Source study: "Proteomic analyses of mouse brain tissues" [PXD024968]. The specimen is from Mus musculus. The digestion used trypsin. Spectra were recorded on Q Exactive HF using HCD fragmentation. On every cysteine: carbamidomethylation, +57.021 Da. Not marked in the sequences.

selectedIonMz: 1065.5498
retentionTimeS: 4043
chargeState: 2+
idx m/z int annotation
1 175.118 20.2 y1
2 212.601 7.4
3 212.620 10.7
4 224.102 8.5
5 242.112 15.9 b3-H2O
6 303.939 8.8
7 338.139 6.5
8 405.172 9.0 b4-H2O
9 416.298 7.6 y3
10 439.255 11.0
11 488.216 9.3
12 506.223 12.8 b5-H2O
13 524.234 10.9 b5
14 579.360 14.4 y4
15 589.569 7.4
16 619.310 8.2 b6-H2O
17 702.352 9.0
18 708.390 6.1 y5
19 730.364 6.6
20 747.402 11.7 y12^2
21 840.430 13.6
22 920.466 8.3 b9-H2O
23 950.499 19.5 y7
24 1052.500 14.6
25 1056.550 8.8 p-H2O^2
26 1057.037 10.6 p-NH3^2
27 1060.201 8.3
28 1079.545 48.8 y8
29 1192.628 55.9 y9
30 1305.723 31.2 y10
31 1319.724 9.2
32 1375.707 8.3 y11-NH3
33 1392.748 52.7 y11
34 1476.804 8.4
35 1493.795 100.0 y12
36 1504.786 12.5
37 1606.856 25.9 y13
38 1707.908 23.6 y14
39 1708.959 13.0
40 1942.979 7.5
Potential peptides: {"ATSYTITSLIENQEYKIR": 0.90}
PTMs: none; Molecular formula: C94H152N24O32; Monoisotopic mass: 2129.1004 Da; Precursor mass error: -7.2 ppm; Matched intensity: 75%; Bond coverage: 12 of 17; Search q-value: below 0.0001; Protein match: Titin (Ttn, A2ASS6); Residues: 23602-23619; Organism: Mus musculus; Observed mass: 2129.085 Da; Stretches of unproven order: A1-Y4, N12-Q13, K16-I17